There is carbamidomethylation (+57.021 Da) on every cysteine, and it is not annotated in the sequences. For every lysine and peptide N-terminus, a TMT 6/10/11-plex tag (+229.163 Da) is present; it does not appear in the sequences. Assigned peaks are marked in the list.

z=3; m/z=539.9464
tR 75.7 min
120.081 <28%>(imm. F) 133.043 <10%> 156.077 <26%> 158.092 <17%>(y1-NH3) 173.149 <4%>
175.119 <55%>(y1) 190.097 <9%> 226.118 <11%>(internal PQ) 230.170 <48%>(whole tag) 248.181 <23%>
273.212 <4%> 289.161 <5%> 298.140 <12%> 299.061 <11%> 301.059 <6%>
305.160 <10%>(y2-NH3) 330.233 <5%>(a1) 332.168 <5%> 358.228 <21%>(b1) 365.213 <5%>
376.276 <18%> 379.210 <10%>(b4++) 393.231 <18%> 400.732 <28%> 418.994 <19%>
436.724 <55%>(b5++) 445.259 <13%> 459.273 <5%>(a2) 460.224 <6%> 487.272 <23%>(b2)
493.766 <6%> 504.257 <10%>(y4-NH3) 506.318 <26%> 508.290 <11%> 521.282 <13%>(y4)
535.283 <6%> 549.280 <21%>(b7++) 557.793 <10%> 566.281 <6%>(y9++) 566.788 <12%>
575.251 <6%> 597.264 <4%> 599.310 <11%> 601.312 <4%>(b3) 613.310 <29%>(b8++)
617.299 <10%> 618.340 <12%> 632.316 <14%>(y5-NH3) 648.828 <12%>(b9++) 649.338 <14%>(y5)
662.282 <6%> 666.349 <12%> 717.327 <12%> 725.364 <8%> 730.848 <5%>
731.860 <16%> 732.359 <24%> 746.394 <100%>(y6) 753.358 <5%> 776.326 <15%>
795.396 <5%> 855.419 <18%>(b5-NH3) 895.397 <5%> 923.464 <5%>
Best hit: QENRDPQQAFR (very strong)
Modified residues: only the fixed ones; Chemical formula: C65[13C]4H109N22[15N]O22; Intensity explained: 54%; Bonds covered: 10 of 10; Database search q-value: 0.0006; Protein: Coiled-coil domain-containing protein 181 (CCDC181, Q5TID7)

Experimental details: The specimen is from Homo sapiens. Experimental condition: material: lung tissue; clinical group: never-smoker lung adenocarcinoma without EGFR or ALK alteration; extract: tryptic peptides, high-pH reversed-phase fraction, global proteome; fraction: 10. Protease for the digest: trypsin. Instrument = Q Exactive; fragmentation = HCD.